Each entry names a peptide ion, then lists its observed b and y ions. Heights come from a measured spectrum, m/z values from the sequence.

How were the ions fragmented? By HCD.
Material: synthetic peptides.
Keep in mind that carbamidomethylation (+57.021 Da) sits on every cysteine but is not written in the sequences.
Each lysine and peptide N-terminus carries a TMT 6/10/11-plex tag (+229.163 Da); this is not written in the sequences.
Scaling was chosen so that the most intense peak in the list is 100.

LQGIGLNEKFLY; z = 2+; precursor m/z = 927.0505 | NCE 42
343.254	100	b1
471.313	80	b2
528.334	90	b3
641.418	45	b4
698.440	58	b5
706.437	24	b9^2
779.971	11	b10^2
799.492	25	y4
811.524	34	b6
925.567	31	b7
928.534	12	y5
1042.577	19	y6
1054.609	28	b8
1212.683	22	y8
1382.788	9	y10

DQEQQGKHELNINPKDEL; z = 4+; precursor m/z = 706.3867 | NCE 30
132.102	1	y1
345.197	4	b1
415.745	15	y5^2
470.589	25	b8^3
472.766	3	y6^2
473.256	3	b2
513.604	44	b9^3
551.298	27	b10^3
589.313	100	b11^3
602.298	7	b3
627.007	34	b12^3
636.851	17	b7^2
665.022	56	b13^3
697.373	3	b14^3
705.380	10	b8^2
707.393	2	y10^2
730.357	5	b4
733.429	5	y4
769.902	7	b9^2
826.444	4	b10^2
830.482	53	y5
858.415	2	b5
883.465	20	b11^2
940.007	6	b12^2
944.525	23	y6
997.029	9	b13^2
1057.609	4	y7
1171.652	4	y8
1284.736	2	y9

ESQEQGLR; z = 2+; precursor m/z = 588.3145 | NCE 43
175.119	100	y1
288.203	11	y2
345.224	14	y3
359.213	40	b1
446.245	24	b2
473.283	42	y4
574.303	48	b3
602.326	14	y5
703.346	54	b4
817.416	42	y7
831.405	25	b5
888.426	51	b6

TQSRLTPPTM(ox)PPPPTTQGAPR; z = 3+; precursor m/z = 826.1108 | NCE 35
175.119	6	y1
272.172	7	y2
331.218	6	b1
343.209	1	y3
351.708	9	b4^2
400.230	6	y4
408.250	4	b5^2
414.222	9	y8^2
458.774	10	b6^2
459.276	9	b2
462.749	50	y9^2
507.301	6	b7^2
511.275	44	y10^2
528.289	4	y5
546.308	3	b3
555.827	14	b8^2
559.801	46	y11^2
606.351	49	b9^2
629.337	7	y6
679.869	51	b10^2
702.410	4	b4
728.395	9	b11^2
730.384	4	y7
776.921	3	b12^2
780.896	7	y15^2
815.494	1	b5
825.448	13	b13^2
827.437	40	y8
916.541	16	b6
924.490	89	y9
1021.543	86	y10
1073.557	3	y20^2
1118.595	100	y11
1211.695	13	b9
1265.631	1	y12
1358.730	13	b10
1366.678	3	y13
1463.731	1	y14
1560.784	1	y15

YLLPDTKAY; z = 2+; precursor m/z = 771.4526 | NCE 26
393.234	20	b1
462.255	2	y6^2
506.318	34	b2
610.376	2	y3
619.402	76	b3
645.397	17	b7^2
680.916	35	b8^2
711.424	48	y4
826.451	2	y5
831.481	38	b5
923.504	100	y6
932.529	2	b6
1036.588	26	y7
1149.672	26	y8

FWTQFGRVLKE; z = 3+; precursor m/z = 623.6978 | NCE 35
377.239	50	b1
505.318	67	y2
563.318	50	b2
576.811	67	b7^2
618.402	83	y3
653.888	33	y9^2
664.366	33	b3
717.471	67	y4
746.927	100	y10^2
792.424	67	b4